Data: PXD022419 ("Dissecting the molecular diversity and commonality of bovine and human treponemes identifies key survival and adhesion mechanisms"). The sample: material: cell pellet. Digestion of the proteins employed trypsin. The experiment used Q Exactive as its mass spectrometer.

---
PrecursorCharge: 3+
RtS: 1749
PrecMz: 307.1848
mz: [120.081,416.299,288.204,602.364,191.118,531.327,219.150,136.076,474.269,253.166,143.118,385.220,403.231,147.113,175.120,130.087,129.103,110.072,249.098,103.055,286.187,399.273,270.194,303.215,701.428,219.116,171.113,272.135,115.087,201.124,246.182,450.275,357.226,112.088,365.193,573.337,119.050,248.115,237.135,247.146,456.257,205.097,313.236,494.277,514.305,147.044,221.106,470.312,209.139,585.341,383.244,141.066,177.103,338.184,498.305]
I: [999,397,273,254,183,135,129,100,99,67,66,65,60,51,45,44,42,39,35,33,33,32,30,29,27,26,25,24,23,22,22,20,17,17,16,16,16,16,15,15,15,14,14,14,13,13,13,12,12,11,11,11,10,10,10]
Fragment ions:
147.113 → y1+ +K
303.215 → y2+ +R
416.299 → y3+ +L
531.327 → y4+ +D
602.364 → y5+ +A
701.428 → y6+ +V
219.116 → b2+ +AF
129.103 → y1-H2O+
130.087 → y1-NH3+
286.187 → y2-NH3+
399.273 → y3-NH3+
514.305 → y4-NH3+
585.341 → y5-NH3+
191.118 → a2+
143.118 → int VA-CO
171.113 → int VA
219.150 → int FV-CO
247.146 → int FV
270.194 → int LR
385.220 → int DLR
456.257 → int ADLR
112.088 → Imm-R-NH3
120.081 → Imm-F
Leading candidate: AFVADLRK, probability 0.99
Modifications: none
Molecular formula: C42H70N12O11
Calculated mass: 918.5287 Da
Error: +4.2 ppm
Intensity explained: 71%
Bond coverage: 6 of 7
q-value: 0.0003
Stretches of unproven order: A1-F2